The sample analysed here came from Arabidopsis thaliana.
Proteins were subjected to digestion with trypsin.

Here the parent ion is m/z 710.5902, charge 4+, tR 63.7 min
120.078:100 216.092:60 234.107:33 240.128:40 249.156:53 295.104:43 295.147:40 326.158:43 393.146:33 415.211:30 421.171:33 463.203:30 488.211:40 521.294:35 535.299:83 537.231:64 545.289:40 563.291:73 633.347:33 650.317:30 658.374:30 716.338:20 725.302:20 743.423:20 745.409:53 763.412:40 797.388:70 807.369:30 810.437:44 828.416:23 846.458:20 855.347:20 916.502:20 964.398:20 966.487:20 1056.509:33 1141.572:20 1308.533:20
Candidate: HTGPGILSM(ox)ANAGANTNGSQFFIC(cam)TEK
ID confidence: 60%
Runners-up: none
What each peak is: 535.299 (a6+) | 537.231 (y4+) | 545.289 (b6-H2O+) | 563.291 (b6+) | 650.317 (y5+) | 658.374 (b7-H2O+) | 716.338 (y12++) | 745.409 (b8-H2O+) | 763.412 (b8+) | 797.388 (y6+)